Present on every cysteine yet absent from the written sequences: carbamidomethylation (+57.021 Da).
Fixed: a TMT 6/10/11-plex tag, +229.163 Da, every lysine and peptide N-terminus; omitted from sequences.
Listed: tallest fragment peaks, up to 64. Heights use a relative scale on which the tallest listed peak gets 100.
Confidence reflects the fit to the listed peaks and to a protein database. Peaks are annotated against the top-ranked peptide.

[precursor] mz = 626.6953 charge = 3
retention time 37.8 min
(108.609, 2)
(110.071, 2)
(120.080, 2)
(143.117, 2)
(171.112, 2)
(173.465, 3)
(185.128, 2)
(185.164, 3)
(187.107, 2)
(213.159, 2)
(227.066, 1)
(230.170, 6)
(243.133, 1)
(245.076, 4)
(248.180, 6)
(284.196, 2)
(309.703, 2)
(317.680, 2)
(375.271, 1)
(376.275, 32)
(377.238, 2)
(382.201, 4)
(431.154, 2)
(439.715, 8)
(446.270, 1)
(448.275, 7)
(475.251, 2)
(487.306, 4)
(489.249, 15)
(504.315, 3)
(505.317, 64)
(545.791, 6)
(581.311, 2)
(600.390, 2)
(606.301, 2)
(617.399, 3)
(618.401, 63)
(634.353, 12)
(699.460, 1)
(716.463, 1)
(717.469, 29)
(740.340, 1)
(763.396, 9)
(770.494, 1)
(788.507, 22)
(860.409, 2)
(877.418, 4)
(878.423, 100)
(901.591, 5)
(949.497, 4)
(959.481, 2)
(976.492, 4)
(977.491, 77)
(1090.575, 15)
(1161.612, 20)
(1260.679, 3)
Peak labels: 120.08 -> immonium F; 143.12 -> internal AV-CO; 171.11 -> internal AV; 185.13 -> internal LA; 185.16 -> internal VL-CO; 213.16 -> internal VL; 227.07 -> internal ED-H2O; 230.17 -> tag ion; 243.13 -> internal LE; 245.08 -> internal ED; 284.20 -> internal VLA; 309.70 -> y3^2; 376.28 -> y1; 377.24 -> b1; 431.15 -> internal WED; 448.28 -> b2; 487.31 -> y2-H2O; 505.32 -> y2; 600.39 -> y3-H2O; 618.40 -> y3; 634.35 -> b3; 699.46 -> y4-H2O; 717.47 -> y4; 763.40 -> b4; 770.49 -> y5-H2O; 788.51 -> y5; 860.41 -> b5-H2O; 878.42 -> b5; 901.59 -> y6; 949.50 -> a6; 959.48 -> b6-H2O; 977.49 -> b6; 1090.58 -> b7; 1161.61 -> b8; 1260.68 -> b9
Peptide matches:
  FAWEDVLAVLEK (99%)
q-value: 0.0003; Source protein: 2,5-diamino-6-ribosylamino-4(3H)-pyrimidinone 5'-phosphate reductase (CTHT_0033310, G0S5K8); Precursor neutral mass: 1877.064 Da

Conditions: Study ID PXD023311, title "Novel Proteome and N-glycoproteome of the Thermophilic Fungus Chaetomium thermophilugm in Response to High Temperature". Sampled organism(s): Thermochaetoides thermophila. Digest: trypsin. Precursors were fragmented using HCD; instrument: Q Exactive Plus.